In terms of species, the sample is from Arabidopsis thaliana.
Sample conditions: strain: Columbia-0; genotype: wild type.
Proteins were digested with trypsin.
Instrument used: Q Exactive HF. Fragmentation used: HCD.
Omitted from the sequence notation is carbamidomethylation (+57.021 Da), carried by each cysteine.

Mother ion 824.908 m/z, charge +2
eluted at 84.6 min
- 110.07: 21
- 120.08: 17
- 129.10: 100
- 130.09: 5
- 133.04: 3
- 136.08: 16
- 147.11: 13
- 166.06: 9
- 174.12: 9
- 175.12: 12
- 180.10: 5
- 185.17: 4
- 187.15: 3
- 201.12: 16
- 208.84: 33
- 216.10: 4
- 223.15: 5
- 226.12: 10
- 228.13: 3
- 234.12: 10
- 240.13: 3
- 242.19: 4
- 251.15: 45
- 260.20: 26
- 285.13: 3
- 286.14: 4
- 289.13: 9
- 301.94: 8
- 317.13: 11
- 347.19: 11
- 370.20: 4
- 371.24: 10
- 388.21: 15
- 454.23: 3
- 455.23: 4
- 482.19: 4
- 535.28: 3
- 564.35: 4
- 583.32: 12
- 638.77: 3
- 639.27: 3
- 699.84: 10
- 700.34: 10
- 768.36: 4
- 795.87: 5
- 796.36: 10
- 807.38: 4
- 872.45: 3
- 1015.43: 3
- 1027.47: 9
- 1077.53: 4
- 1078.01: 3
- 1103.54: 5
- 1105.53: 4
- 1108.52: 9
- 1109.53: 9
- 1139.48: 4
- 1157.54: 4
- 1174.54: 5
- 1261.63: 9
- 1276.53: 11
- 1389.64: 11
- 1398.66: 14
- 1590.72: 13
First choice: LHHFDSDYFNIKI 0.99
Chemical formula: C78H109N19O21; Share of listed intensity explained: 34%; Backbone bonds with an ion: 6 of 12; Protein: Eukaryotic translation initiation factor 3 subunit I (TIF3I1, Q38884); Residues: 316-328; Precursor neutral mass: 1647.801 Da; Order taken from the database: L1-H2, D5-Y8, F9-N10, K12-I13
Fragment annotation:
b2	251.15
y2	260.20
immonium H	110.07
immonium F	120.08
immonium Y	136.08
b3	388.21
y11	1398.66
b10	1276.53
b11	1389.64
y11++ M+1	700.34
y11++	699.84
a2	223.15
b3-H2O	370.20
y2-H2O	242.19
b8	1015.43
b10++ M+1	639.27
b4	535.28
b10++	638.77